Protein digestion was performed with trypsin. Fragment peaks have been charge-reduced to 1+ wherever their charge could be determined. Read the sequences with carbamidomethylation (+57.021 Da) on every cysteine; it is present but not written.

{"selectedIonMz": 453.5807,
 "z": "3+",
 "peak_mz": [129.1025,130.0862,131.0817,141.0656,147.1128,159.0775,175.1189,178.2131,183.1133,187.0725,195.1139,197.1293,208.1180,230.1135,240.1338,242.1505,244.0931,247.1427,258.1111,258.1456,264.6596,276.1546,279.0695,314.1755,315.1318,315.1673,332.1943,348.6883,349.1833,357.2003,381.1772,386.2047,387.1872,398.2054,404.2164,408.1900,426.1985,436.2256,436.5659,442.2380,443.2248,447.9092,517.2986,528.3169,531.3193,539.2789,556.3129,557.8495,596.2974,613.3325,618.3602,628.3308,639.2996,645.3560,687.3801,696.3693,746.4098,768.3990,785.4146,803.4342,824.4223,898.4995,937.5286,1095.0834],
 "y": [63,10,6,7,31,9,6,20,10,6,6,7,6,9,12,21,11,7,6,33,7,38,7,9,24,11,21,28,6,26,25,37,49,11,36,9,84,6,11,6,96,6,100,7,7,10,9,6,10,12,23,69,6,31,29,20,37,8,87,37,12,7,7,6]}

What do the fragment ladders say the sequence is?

At charge 3+, a precursor m/z of 453.5807 gives a neutral mass of 1357.720 Da.

y series, read from the C-terminus, beginning at water plus a proton (19.018):
y1 147.1128: +128.0950 = K
y2 276.1546: +129.0418 = E
y3 404.2164: +128.0618 = Q
y4 517.2986: +113.0822 = L/I
y5 645.3560: +128.0574 = Q
y6 746.4098: +101.0538 = T
y7 803.4342: +57.0244 = G
MH+ exceeds the last y ion by 555.29, corresponding to a gap (residues unknown)

We read the b series from the N-terminus, starting from a proton (1.007):
b 315.1673: +314.1600 = a gap that fits K + W (order open)
b 443.2248: +128.0575 = Q
b 556.3129: +113.0881 = L/I
b 613.3325: +57.0196 = G

These singly charged ions give only part of the sequence: {314.1600}QLGTQLQEK. I and L are not distinguished.

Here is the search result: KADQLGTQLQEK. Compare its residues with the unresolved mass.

Gap 314.1600 -> KAD (314.159)
Whole peptide: calculated 1357.720 Da, measured 1357.720.

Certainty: near certain, 99%
Matched peaks:
y1-H2O: 129.10
y1-NH3: 130.09
int. GT-CO: 131.08
int. GT-H2O: 141.07
y1: 147.11
int. GT: 159.08
b2-NH3: 183.11
int. AD: 187.07
int. TQ: 230.11
int. QL: 242.15
int. DQ: 244.09
int. QE: 258.11
y2-H2O: 258.15
y2: 276.15
y5-H2O²⁺: 314.18
int. ADQ: 315.13
b3: 315.17
b7-H2O²⁺: 348.69
b7-NH3²⁺: 349.18
y3-H2O: 386.20
y3-NH3: 387.19
y3: 404.22
b4-NH3: 426.20
b4: 443.22
precursor-NH3³⁺: 447.91
y4: 517.30
a5: 528.32
b5-NH3: 539.28
b5: 556.31
b6-NH3: 596.30
b6: 613.33
y5-NH3: 628.33
y5: 645.36
b7-H2O: 696.37
y6: 746.41
y7-H2O: 785.41
y7: 803.43
b8-H2O: 824.42
y8-H2O: 898.50
b9-H2O: 937.53